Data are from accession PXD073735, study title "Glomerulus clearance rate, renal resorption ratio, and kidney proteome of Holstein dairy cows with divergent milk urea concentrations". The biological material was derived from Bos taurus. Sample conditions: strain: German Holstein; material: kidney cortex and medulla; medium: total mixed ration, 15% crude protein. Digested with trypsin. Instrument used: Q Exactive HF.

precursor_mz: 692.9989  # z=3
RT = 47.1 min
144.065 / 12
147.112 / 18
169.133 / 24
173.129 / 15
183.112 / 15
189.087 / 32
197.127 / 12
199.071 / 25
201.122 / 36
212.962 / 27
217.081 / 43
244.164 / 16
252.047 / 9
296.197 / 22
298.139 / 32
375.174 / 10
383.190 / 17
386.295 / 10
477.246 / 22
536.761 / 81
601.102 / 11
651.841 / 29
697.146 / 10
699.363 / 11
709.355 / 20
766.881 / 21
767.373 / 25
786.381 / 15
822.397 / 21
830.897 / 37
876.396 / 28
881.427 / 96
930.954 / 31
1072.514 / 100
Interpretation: DTVTQDN(+0.98)GIRPSSLDQMAK
Conf.: fairly confident
Other candidates: none
Mods: deamidation on N7 | Calculated mass: 2075.9793 Da | Mass error: -2.2 ppm | Share of listed intensity explained: 45% | Protein's organism: Bos taurus | Measured neutral mass: 2075.975 Da | Residues the ladder does not order: D1-T2, Q5-D6, G8-D15, Q16-A18
Peaks accounted for: 147.112 y1; 189.087 a2; 199.071 b2-18; 201.122 y2-17; 217.081 b2; 298.139 b3-18; 477.246 y4; 651.841 y12^2+; 709.355 y13^2+; 830.897 y15^2+; 881.427 y16^2+; 930.954 y17^2+